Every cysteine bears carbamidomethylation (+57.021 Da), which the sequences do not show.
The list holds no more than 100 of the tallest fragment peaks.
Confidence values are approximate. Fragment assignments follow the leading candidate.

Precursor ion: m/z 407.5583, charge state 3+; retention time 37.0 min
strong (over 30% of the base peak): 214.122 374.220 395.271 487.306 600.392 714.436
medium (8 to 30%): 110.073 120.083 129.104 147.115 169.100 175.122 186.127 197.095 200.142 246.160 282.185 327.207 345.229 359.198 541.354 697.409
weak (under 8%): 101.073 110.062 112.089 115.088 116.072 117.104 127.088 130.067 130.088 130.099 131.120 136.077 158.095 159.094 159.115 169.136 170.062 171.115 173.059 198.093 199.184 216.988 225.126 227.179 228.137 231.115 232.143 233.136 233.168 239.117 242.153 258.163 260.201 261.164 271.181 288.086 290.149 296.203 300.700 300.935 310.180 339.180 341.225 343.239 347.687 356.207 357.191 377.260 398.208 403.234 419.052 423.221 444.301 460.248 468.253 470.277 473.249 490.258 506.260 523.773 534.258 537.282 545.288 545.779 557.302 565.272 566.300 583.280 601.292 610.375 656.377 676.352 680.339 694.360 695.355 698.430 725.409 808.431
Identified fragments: Imm-Q (101.073), Imm-H (110.073), y1-H2O (129.104), y1-NH3 (130.088), y1 (147.115), Imm-W (159.094), b2-NH3 (225.126), b2 (242.153), y6²⁺ (347.687), y3 (359.198), b7-NH3²⁺ (423.221), y4 (460.248), y8²⁺ (490.258), y9-H2O²⁺ (545.288), y9-NH3²⁺ (545.779), y5 (557.302), y6-H2O (676.352), y6 (694.360)
Peptide: IQWVHPTPDK
Confidence: probable
Mods: none
Molecular formula: C57H85N15O15
Theoretical neutral mass: 1219.6350 Da
Precursor error: +14.8 ppm
Bonds covered: 6 of 9
Neutral mass: 1219.653 Da
Residues the ladder does not order: I1-Q2, W3-V4, P8-D9

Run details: Conditions of this sample: material: bacterial cells; medium: meat simulation medium; time: exponential growth phase. The protein sample was treated with trypsin for digestion. MS instrument: Q Exactive HF-X | fragmentation: HCD.